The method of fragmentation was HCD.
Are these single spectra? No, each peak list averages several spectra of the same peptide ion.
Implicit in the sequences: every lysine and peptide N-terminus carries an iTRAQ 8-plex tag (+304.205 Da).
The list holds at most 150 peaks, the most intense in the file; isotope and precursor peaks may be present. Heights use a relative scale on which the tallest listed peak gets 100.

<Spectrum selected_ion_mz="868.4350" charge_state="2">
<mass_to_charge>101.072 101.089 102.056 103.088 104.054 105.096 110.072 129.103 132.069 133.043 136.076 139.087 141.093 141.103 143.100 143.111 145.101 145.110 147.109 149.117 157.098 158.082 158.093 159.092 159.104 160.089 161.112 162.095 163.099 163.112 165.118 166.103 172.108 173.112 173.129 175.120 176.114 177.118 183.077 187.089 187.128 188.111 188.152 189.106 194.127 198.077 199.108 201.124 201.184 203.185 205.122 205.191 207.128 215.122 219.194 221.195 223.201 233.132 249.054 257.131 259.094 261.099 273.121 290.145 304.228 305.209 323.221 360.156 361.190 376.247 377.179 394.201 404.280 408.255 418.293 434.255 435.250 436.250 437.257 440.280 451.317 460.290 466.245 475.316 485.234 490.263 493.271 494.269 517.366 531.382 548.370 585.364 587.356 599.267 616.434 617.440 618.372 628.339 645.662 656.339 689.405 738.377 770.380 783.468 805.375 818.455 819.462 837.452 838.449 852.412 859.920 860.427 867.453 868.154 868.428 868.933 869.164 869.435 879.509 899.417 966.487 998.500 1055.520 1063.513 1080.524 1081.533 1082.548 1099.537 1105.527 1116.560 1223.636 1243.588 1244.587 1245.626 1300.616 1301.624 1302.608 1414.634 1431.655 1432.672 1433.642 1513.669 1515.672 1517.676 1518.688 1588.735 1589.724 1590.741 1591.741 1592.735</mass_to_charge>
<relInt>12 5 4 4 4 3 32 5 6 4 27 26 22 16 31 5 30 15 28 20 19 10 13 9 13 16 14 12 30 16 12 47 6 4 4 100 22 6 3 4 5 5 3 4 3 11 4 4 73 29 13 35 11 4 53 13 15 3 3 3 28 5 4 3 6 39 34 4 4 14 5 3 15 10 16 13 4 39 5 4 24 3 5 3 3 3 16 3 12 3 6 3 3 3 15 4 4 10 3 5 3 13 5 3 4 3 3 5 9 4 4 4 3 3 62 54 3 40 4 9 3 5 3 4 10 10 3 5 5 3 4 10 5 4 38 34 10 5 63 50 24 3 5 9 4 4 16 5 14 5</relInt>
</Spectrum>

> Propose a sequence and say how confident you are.
MGYNEVTFLSDR (0.99)

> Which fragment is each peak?
102.056 = immonium E, 104.054 = immonium M, 136.076 = immonium Y, 158.093 = y1-17, 175.120 = y1, 273.121 = y2-17, 290.145 = y2, 305.209 = intact tag, 360.156 = y3-17, 377.179 = y3, 408.255 = a1, 436.250 = b1, 437.257 = b1 13C, 490.263 = y4, 493.271 = b2, 494.269 = b2 13C, 628.339 = a3, 656.339 = b3, 738.377 = y6, 770.380 = b4, 837.452 = y7, 859.920 = parent-17^2+, 860.427 = parent-17^2+ 13C, 868.428 = parent^2+, 868.933 = parent^2+ 13C, 869.435 = parent^2+ 13C2, 899.417 = b5, 966.487 = y8, 998.500 = b6, 1063.513 = y9-17, 1080.524 = y9, 1081.533 = b7-18, 1082.548 = b7-18 13C, 1099.537 = b7, 1243.588 = y10, 1244.587 = y10 13C, 1300.616 = y11, 1301.624 = y11 13C, 1302.608 = y11 13C2